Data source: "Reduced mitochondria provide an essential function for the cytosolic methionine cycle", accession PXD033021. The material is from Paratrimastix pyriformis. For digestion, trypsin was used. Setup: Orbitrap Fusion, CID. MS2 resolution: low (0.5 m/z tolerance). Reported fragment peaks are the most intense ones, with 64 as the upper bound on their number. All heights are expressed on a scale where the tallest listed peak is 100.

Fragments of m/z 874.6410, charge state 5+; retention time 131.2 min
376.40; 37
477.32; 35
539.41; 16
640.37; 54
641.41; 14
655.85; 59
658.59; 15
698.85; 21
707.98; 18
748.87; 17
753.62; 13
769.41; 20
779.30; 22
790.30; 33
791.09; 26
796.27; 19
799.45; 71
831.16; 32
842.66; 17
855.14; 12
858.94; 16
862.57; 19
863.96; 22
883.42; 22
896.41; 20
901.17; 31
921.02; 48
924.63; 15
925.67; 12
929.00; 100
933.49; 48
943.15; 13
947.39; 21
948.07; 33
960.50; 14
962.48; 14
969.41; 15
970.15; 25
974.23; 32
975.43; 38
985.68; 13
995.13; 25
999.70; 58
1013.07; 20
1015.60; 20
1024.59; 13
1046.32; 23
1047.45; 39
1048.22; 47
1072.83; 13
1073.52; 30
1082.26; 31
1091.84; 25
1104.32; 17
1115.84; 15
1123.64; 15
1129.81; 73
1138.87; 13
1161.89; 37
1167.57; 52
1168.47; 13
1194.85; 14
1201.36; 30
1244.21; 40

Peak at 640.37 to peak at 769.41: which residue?
For a gap of 129.04, the match is glutamate (E), with residue mass 129.04.

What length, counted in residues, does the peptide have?
Number of residues: 33.

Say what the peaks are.
376.40 -> y1 +K(+229.16), 477.32 -> y2 +T, 640.37 -> y3 +Y, 769.41 -> y4 +E, 943.15 -> y13 2+, 1082.26 -> y15 2+ +DY, 1138.87 -> y16 2+ +I, 1013.07 -> y23 3+, 842.66 -> b5, 748.87 -> b11 2+, 799.45 -> b12 2+ +T, 883.42 -> b14 2+ +PA, 947.39 -> b15 2+ +Q, 1047.45 -> b17 2+ +AE, 1104.32 -> b18 2+ +I, 1161.89 -> b19 2+ +D, 1091.84 -> b26 3+, 1167.57 -> b28 3+ +IN, 1244.21 -> b30 3+ +TE, 896.41 -> b6-NH3, 1024.59 -> b7-H2O or y14 2+, 641.41 -> y3 isotope

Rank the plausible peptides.
(+229.16)-LQELEAEHGPYTPAQAEIDYQM(+15.99)YLVHINTEYTK(+229.16) [near certain, 99%]

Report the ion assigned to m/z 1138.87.
Ion: y16 2+. m/z: 1138.87. Corresponds to the last 16 residues (IDYQMYLVHINTEYTK), charge 2+.

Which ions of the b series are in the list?
b5, b11, b12, b14, b15, b17, b18, b19, b26, b28 and b30.

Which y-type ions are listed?
y1, y2, y3, y4, y13, y15, y16 and y23.

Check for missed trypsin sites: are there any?
There are none.